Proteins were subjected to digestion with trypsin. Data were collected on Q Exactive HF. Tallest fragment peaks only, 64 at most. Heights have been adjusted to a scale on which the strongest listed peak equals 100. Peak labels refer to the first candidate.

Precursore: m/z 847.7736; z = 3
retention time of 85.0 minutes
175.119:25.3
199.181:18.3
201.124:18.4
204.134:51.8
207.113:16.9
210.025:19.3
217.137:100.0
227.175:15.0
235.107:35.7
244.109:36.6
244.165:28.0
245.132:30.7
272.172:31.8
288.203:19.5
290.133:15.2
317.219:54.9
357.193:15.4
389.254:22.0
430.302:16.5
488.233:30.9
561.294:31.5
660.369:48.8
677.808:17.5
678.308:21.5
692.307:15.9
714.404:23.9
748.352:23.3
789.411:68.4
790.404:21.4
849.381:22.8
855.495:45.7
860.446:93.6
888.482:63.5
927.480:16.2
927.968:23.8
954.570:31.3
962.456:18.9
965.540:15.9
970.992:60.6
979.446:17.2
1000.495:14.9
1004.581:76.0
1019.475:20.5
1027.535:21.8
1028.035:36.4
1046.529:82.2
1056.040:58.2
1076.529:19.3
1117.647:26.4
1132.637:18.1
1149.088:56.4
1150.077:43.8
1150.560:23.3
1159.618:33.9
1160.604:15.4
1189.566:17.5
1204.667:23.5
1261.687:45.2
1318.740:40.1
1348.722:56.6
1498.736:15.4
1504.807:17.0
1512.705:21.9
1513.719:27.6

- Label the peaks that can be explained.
  y2 (204.134), y3 (317.219), y4 (430.302), y9 (1004.581), y12 (1318.740), y13 (1504.807), y16^2+ (927.480), y17^2+ (970.992), y18^2+ (1027.535), y19^2+ (1056.040), y20^2+ (1149.088), b2 (245.132), b4 (488.233), b9-H2O (1019.475), a2 (217.137), WGL internal (357.193), y18^2+ isotope (1028.035)

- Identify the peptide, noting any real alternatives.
  LMWGLSSDFWGEKPNLSYIIGK
Probability: 90%